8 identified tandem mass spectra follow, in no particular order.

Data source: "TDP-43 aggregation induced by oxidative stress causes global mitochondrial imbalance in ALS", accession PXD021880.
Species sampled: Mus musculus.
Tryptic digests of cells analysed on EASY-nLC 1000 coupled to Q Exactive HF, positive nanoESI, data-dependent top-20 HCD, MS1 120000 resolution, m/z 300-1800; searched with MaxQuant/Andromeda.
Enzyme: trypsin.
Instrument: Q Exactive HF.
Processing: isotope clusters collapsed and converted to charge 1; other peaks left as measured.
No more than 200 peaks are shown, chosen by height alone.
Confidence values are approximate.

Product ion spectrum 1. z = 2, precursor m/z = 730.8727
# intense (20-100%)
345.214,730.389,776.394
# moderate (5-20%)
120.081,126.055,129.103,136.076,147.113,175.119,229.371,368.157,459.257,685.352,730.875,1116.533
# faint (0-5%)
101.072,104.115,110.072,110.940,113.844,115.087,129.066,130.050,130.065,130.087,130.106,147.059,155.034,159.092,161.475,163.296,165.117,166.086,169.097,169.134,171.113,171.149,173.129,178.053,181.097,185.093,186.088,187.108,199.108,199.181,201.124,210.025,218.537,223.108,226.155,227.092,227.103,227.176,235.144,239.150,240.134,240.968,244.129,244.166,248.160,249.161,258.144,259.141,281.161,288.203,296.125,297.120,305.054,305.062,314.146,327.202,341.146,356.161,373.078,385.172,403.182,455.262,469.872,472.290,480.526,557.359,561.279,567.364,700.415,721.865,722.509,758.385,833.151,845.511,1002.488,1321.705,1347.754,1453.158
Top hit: (+42.01)-VRYSLDPENPTK - 90%
Precursor error: +0.1 ppm
Intensity explained: 42%
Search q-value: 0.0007
Ion assignments: 129.10 is y1-H2O; 130.09 is y1-NH3; 136.08 is imm Y; 147.11 is y1; 171.11 is internal PT-CO; 173.13 is internal SL-CO; 181.10 is internal PT-H2O; 199.11 is internal PT; 201.12 is internal SL; 227.10 is internal PE; 248.16 is y2; 281.16 is b2-NH3; 327.20 is y3-H2O; 341.15 is internal PEN; 345.21 is y3; 459.26 is y4; 685.35 is y6; 721.87 is parent-H2O²⁺; 730.88 is parent²⁺; 758.39 is b6-H2O; 776.39 is b6; 1002.49 is b8; 1116.53 is b9

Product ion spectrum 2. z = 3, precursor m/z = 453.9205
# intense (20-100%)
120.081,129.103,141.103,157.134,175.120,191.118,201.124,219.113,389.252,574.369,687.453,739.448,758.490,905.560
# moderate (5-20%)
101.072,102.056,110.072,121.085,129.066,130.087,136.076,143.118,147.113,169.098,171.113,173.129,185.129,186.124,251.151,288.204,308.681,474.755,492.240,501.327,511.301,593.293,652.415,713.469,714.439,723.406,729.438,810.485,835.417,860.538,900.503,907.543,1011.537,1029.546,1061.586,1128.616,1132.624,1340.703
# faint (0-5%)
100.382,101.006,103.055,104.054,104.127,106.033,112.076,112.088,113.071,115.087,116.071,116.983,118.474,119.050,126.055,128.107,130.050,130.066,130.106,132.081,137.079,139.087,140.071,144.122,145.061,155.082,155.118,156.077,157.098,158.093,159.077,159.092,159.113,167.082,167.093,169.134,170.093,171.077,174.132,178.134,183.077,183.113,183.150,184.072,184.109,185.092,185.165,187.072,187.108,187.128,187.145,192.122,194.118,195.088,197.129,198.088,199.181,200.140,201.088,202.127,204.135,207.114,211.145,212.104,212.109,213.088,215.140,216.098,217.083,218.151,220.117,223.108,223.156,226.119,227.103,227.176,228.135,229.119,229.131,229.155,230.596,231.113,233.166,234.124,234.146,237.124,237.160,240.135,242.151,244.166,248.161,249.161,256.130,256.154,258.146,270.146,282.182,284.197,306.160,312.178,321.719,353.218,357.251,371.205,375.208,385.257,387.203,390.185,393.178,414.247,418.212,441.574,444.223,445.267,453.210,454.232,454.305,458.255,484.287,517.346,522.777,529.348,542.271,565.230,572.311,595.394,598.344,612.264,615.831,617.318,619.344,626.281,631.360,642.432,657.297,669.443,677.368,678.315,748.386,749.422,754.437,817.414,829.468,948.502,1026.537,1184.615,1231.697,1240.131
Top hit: GAVALLSEKEASGK - 90%
Precursor error: -0.6 ppm
Intensity explained: 13%
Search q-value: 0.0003
Ion assignments: 101.07 is a2; 102.06 is imm E; 129.07 is b2; 129.10 is y1-H2O; 130.09 is y1-NH3; 147.11 is y1; 186.12 is y2-H2O; 187.11 is y2-NH3; 187.13 is y2-H2O isotope; 200.14 is a3; 204.14 is y2; 228.14 is b3; 237.12 is y5-H2O²⁺; 418.21 is y8²⁺; 474.76 is y9²⁺; 619.34 is y6; 723.41 is b8-H2O; 748.39 is y7; 817.41 is y8-H2O; 835.42 is y8; 948.50 is y9; 1061.59 is y10; 1132.62 is y11; 1231.70 is y12

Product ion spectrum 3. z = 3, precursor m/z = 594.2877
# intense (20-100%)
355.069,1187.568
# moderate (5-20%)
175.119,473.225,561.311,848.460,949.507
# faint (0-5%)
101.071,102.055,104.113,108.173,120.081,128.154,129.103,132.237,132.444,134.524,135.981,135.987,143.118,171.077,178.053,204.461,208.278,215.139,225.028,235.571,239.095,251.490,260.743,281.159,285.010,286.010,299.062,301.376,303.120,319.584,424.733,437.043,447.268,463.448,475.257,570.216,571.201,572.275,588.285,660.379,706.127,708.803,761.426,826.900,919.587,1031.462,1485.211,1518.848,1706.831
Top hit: QSENEMLTSTVNGSKR - 90%
Precursor error: -0.5 ppm
Intensity explained: 21%
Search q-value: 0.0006
Ion assignments: 101.07 is a1; 102.06 is imm E; 175.12 is y1; 281.16 is y5²⁺; 424.73 is y8²⁺; 447.27 is y4; 475.26 is y9²⁺; 561.31 is y5; 570.22 is b5-H2O; 571.20 is b5-NH3; 588.29 is parent-H2O³⁺; 660.38 is y6; 761.43 is y7; 826.90 is y15²⁺; 848.46 is y8; 949.51 is y9

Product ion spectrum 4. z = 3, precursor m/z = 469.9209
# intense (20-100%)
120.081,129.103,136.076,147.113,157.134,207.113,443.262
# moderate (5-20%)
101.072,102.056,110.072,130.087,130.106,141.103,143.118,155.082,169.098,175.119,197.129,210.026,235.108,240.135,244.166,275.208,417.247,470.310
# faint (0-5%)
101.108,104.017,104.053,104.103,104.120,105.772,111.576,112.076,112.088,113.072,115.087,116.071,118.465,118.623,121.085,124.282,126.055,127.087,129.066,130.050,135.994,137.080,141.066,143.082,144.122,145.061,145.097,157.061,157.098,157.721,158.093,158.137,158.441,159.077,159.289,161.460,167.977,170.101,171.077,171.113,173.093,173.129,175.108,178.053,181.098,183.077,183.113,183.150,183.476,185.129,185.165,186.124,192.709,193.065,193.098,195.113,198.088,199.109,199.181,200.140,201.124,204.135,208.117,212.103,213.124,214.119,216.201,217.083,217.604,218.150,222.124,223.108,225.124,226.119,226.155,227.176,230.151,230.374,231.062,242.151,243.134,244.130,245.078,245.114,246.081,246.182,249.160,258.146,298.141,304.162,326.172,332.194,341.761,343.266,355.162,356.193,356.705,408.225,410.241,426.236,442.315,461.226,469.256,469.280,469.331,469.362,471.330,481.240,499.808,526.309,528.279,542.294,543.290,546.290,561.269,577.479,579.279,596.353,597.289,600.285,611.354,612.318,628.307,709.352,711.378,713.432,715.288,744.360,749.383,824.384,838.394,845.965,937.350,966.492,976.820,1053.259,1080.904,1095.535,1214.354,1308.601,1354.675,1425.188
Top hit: AIKEKEYEIER - 99%
Precursor error: +0.2 ppm
Intensity explained: 18%
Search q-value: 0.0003
Ion assignments: 101.11 is imm K; 102.06 is imm E; 112.09 is imm R-NH3; 136.08 is imm Y; 137.08 is imm Y isotope; 157.13 is a2; 158.09 is y1-NH3; 158.14 is a2 isotope; 175.12 is y1; 185.13 is b2; 213.12 is b4-NH3²⁺; 304.16 is y2; 417.25 is y3; 528.28 is y4-H2O; 546.29 is y4; 612.32 is y9²⁺; 709.35 is y5; 838.39 is y6; 966.49 is y7; 1095.54 is y8

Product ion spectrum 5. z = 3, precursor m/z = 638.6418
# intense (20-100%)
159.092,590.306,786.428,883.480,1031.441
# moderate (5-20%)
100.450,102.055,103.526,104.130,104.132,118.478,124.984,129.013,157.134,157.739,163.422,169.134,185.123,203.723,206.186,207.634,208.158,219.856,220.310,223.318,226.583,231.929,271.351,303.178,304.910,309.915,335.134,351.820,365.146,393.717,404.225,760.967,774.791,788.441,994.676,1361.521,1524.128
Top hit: GGGDADTRATEPPVWTGAR - 90%
Precursor error: +0.4 ppm
Intensity explained: 49%
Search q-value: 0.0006
Ion assignments: 102.06 is imm E; 159.09 is imm W; 303.18 is y3; 393.72 is y7²⁺; 404.23 is y4; 590.31 is y5; 786.43 is y7; 883.48 is y8; 1031.44 is b11

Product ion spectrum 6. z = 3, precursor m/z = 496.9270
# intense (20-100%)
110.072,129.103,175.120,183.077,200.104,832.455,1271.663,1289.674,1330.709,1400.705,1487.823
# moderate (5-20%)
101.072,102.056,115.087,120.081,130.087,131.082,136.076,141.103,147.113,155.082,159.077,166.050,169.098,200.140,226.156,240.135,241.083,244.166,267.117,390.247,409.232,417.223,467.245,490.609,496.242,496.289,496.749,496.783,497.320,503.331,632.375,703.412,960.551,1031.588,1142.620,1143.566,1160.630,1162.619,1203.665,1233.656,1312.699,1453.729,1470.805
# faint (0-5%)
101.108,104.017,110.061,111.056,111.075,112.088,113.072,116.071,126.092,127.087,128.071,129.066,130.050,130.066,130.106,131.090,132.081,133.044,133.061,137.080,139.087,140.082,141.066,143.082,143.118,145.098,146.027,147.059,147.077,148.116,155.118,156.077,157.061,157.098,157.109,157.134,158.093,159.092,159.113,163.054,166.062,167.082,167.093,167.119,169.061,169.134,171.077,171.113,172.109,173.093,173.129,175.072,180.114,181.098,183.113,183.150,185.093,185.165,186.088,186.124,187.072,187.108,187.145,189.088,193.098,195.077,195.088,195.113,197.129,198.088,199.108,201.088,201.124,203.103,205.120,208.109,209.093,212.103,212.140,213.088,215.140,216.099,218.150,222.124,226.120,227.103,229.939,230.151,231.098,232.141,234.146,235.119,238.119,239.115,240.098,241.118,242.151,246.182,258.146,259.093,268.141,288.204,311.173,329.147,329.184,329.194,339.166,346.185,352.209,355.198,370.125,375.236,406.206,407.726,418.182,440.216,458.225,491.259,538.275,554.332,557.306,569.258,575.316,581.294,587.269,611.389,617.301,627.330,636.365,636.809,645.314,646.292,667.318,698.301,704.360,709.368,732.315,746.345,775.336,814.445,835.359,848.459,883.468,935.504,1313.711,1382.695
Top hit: AQEEAKEAELSRK - 99%
Precursor error: +0.8 ppm
Intensity explained: 39%
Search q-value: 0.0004
Ion assignments: 101.07 is imm Q; 101.11 is imm K; 102.06 is imm E; 112.09 is imm R-NH3; 129.10 is y1-H2O; 130.09 is y1-NH3; 131.09 is y1-NH3 isotope; 147.11 is y1; 148.12 is y1 isotope; 172.11 is a2; 183.08 is b2-NH3; 200.10 is b2; 311.17 is internal EAK-H2O; 329.15 is b3; 329.18 is internal EAK; 352.21 is y6²⁺; 390.25 is y3; 407.73 is y7-H2O²⁺; 458.23 is internal EEAK; 503.33 is y4; 632.38 is y5; 703.41 is y6; 709.37 is y12²⁺; 814.45 is y7-H2O; 832.46 is y7; 960.55 is y8; 1031.59 is y9; 1142.62 is y10-H2O; 1160.63 is y10; 1271.66 is y11-H2O; 1289.67 is y11; 1400.71 is y12-NH3

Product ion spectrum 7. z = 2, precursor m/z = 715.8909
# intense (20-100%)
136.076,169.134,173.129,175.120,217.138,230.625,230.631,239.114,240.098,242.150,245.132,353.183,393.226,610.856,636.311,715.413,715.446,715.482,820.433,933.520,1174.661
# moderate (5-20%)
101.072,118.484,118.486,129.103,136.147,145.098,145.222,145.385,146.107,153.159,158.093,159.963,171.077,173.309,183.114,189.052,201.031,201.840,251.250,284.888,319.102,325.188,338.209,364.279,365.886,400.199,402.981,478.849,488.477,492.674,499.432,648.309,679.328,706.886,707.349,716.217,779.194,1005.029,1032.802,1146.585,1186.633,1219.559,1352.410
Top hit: QQLQLLAQDAFR - 99%
Precursor error: -0.4 ppm
Intensity explained: 27%
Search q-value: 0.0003
Ion assignments: 101.07 is a1; 158.09 is y1-NH3; 175.12 is y1; 239.11 is b2-H2O; 240.10 is b2-NH3; 353.18 is b3-NH3; 393.23 is y3; 636.31 is y5; 706.89 is parent-H2O²⁺; 707.35 is y6; 820.43 is y7; 933.52 is y8; 1174.66 is y10

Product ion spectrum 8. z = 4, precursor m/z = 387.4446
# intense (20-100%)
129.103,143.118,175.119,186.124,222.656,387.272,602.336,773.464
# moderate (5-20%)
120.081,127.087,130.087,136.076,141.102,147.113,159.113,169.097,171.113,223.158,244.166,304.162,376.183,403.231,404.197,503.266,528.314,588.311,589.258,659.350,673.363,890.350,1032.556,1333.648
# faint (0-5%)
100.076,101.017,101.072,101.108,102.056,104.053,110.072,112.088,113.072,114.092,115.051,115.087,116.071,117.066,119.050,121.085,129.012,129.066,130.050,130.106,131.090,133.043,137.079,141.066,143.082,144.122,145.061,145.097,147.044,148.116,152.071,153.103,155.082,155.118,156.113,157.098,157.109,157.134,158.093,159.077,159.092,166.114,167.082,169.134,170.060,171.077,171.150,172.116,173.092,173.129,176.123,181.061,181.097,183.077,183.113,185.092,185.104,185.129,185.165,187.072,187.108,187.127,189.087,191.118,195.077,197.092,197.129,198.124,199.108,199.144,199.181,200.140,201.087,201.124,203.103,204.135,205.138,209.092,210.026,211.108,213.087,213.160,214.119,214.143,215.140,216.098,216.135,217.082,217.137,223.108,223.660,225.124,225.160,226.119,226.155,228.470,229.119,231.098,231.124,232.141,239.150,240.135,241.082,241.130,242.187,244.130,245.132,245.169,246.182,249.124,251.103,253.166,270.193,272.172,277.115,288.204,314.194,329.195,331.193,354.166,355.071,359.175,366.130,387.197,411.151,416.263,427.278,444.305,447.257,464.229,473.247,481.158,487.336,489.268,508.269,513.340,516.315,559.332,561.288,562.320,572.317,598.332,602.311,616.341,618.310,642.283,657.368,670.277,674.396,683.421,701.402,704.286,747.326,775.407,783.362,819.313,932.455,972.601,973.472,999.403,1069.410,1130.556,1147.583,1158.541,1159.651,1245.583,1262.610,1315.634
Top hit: NVADDTRSEDLRR - 99%
Precursor error: -0.2 ppm
Intensity explained: 28%
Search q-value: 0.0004
Ion assignments: 102.06 is imm E; 112.09 is imm R-NH3; 157.11 is y1-H2O; 158.09 is y1-NH3; 166.11 is y2²⁺; 175.12 is y1; 176.12 is y1 isotope; 186.12 is a2; 187.13 is a2 isotope; 197.09 is b2-NH3; 214.12 is b2; 214.14 is y3-NH3²⁺; 222.66 is y3²⁺; 223.16 is y3²⁺ isotope; 223.66 is y3²⁺ 2nd isotope; 314.19 is y2-NH3; 427.28 is y3-NH3; 444.31 is y3; 508.27 is y8-NH3²⁺; 559.33 is y4; 775.41 is y6; 1032.56 is y8; 1130.56 is y9-NH3; 1147.58 is y9; 1245.58 is y10-NH3; 1262.61 is y10; 1315.63 is y11-H2O; 1333.65 is y11